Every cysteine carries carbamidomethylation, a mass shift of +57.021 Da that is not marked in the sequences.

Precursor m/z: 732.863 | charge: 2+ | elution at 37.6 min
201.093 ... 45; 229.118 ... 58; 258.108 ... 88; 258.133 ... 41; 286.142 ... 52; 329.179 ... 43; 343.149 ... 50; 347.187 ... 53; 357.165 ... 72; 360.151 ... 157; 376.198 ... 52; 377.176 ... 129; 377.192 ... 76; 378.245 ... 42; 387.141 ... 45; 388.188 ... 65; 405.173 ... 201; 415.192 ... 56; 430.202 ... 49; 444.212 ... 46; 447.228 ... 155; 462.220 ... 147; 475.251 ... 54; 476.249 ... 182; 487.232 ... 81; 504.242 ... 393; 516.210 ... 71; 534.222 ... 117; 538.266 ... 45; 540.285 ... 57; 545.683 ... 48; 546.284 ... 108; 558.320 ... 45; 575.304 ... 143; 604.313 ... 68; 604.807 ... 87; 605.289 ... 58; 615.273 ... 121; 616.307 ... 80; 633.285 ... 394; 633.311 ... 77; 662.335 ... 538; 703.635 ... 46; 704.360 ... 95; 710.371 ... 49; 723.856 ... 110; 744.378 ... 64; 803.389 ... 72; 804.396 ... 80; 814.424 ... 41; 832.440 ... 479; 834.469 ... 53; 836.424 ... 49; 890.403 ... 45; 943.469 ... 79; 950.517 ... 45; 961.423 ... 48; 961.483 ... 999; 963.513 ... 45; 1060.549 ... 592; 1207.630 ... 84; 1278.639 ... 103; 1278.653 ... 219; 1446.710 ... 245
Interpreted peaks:
  347.19 y3
  462.22 y4
  575.30 y5
  662.34 y6
  832.44 y8
  961.48 y9
  1060.55 y10
  1207.63 y11
  604.31 y11(2+)
  1278.65 y12
  704.36 y13(2+)
  258.11 b3
  405.17 b4
  504.24 b5
  633.29 b6
  803.39 b8
  329.18 y3-18
  444.21 y4-18
  814.42 y8-18
  943.47 y9-18
  615.27 b6-18
  476.25 a5
  605.29 a6
  723.86 parent-18(2+)
  229.12 int. VE
  475.25 int. FVEV
Call: GEAFVEVASLDEAK, very strong, 99%
Elemental formula: C64H101N15O24 | Bonds covered: 10 of 13 | Protein: N-acetyl-gamma-glutamyl-phosphate reductase (argC, B8H555) | Residues whose order the peaks leave open: V7-A8, E12-K14

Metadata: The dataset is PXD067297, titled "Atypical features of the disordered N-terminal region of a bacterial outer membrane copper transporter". Source species: Caulobacter vibrioides NA1000. The sample: strain: NA1000; medium: PYE. The protein sample was treated with trypsin for digestion. Run on timsTOF Pro.